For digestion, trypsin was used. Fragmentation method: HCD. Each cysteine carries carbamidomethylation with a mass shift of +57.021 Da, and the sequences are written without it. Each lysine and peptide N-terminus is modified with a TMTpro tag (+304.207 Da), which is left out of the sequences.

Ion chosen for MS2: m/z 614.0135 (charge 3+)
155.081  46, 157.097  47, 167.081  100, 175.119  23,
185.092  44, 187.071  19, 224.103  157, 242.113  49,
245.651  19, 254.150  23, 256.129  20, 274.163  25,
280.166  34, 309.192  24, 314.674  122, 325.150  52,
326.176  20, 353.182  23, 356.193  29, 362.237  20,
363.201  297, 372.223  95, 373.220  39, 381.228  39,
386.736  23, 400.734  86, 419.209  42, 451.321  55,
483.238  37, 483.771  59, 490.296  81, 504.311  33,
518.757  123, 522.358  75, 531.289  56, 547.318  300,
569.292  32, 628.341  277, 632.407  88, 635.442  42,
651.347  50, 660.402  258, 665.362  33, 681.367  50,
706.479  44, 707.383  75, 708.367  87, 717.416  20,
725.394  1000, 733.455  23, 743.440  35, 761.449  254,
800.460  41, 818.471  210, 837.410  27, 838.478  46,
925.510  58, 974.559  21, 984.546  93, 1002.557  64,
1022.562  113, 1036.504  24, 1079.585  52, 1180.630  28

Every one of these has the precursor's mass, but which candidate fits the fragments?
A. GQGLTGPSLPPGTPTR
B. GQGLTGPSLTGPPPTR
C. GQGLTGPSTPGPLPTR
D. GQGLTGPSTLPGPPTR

Result: A, GQGLTGPSLPPGTPTR.

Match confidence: 99%
Ion assignments: 175.119 (y1 +R) | 373.220 (y3 +PT) | 531.289 (y5 +GT) | 628.341 (y6 +P) | 314.674 (y6^2) | 725.394 (y7 +P) | 363.201 (y7^2) | 838.478 (y8 +L) | 925.510 (y9 +S) | 1022.562 (y10 +P) | 1079.585 (y11 +G) | 1180.630 (y12 +T) | 362.237 (b1 +G) | 490.296 (b2 +Q) | 547.318 (b3 +G) | 660.402 (b4 +L) | 761.449 (b5 +T) | 818.471 (b6 +G) | 1002.557 (b8 +PS) | 356.193 (y3-NH3) | 707.383 (y7-H2O) | 708.367 (y7-NH3) | 743.440 (b5-H2O) | 800.460 (b6-H2O) | 984.546 (b8-H2O) | 632.407 (a4) | 733.455 (a5) | 974.559 (a8) | 155.081 (int(GP)) | 157.097 (int(PS-CO)) | 167.081 (int(PS-H2O)) | 185.092 (int(PS)) | 224.103 (int(GPS-H2O)) | 242.113 (int(GPS)) | 256.129 (int(TGP)) | 353.182 (int(PPGT))